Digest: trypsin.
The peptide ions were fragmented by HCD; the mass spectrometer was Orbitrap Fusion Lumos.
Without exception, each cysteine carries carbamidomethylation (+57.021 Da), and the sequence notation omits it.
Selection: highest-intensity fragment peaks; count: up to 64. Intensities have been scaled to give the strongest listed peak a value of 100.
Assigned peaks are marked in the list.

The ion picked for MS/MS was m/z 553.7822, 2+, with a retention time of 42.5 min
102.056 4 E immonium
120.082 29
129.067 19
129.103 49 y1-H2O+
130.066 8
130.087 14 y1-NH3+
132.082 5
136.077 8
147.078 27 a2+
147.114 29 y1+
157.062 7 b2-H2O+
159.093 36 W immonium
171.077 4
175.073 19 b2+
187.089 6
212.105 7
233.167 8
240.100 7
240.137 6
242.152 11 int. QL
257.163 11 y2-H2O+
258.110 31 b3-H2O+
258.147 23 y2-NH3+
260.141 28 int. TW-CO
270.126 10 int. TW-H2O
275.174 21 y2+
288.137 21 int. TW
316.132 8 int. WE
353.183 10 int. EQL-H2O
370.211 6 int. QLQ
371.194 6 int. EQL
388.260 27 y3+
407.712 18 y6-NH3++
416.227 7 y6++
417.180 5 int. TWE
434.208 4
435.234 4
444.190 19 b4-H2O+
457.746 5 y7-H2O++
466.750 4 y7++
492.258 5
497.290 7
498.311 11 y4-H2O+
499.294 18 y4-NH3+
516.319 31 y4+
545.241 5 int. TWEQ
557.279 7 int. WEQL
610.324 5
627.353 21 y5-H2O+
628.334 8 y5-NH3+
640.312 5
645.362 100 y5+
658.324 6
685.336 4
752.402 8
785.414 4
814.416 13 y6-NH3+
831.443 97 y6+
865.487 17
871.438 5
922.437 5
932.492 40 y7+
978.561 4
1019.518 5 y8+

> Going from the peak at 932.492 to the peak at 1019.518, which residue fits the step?
The difference is 87.026, which corresponds to serine (S), residue mass 87.032.

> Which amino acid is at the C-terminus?
The residue is lysine (K).

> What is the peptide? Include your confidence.
SSTWEQLQK
Probability correct: 99%

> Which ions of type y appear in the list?
y1, y2, y3, y4, y5, y6, y7 and y8.

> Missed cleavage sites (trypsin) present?
None were missed.